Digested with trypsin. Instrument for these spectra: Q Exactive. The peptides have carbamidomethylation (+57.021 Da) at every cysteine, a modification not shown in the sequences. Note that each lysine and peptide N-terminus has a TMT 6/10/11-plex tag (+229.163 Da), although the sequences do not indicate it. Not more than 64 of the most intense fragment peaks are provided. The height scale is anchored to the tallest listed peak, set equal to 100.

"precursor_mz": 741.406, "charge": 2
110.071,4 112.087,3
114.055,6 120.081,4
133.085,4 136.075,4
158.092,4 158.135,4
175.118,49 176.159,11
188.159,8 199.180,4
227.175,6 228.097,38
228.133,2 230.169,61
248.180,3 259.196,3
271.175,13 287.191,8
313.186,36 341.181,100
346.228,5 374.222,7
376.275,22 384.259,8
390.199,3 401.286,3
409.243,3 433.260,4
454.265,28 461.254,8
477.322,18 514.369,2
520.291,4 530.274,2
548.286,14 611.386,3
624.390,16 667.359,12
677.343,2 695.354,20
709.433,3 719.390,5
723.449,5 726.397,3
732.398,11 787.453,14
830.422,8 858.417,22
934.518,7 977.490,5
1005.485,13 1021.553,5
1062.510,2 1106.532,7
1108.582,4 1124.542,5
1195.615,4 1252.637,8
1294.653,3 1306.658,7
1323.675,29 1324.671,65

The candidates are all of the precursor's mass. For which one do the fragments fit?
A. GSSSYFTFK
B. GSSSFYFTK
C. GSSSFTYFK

B fits best.

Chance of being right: 0.99
Peak annotations: Imm-F = 120.081; Imm-Y = 136.075; cleaved tag = 230.169; a1 = 259.196; b1 = 287.191; a2 = 346.228; b2 = 374.222; y1 = 376.275; a3 = 433.260; b3 = 461.254; y2 = 477.322; a4 = 520.291; b4-H2O = 530.274; b4 = 548.286; y3 = 624.390; a5 = 667.359; b5-H2O = 677.343; b5 = 695.354; p-H2O^2 = 732.398; y4 = 787.453; a6 = 830.422; b6 = 858.417; y5 = 934.518; a7 = 977.490; b7 = 1005.485; y6 = 1021.553; b8 = 1106.532; y7 = 1108.582; y8 = 1195.615